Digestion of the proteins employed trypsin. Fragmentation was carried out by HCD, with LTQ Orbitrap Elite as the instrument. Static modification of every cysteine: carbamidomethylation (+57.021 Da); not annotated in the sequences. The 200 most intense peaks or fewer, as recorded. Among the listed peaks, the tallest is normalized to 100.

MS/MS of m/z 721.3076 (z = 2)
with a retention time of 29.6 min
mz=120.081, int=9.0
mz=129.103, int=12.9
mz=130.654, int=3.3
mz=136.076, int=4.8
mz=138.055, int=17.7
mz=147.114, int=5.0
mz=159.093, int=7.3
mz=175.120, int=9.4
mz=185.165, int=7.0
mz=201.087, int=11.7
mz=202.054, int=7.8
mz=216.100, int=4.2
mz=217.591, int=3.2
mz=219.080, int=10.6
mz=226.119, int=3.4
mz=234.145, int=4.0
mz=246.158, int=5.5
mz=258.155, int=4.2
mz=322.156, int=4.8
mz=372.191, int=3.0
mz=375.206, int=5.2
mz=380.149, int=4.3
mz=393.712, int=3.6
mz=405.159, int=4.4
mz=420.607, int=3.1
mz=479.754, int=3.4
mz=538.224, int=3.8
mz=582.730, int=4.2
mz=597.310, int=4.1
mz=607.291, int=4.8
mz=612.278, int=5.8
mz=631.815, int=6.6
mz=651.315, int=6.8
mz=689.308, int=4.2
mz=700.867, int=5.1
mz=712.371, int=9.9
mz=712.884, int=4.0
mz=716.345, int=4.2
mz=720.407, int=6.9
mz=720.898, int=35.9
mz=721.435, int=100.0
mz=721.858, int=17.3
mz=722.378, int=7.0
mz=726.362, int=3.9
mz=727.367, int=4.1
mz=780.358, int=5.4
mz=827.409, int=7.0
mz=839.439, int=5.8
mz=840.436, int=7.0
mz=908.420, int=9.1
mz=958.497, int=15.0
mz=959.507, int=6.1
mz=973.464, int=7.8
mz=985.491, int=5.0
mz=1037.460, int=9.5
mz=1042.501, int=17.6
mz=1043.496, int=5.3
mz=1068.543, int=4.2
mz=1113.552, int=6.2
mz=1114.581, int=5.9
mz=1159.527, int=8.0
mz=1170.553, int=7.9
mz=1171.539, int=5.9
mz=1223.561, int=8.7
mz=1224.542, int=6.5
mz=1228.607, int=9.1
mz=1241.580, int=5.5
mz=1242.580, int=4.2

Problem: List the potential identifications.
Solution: AM[Oxidation]WEQELTDM[Oxidation]R (almost certain, 99%)

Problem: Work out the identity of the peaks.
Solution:
y1 175.120
y2 322.156
y4 538.224
y5 651.315
y6 780.358
y7 908.420
y8 1037.460
y9^2+ 612.278
b2 219.080
b3 405.159
y2-CH4SO 258.155
y8-CH4SO 973.464
precursor-CH4SO^2+ 689.308
immonium W 159.093

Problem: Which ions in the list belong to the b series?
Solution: b2 and b3.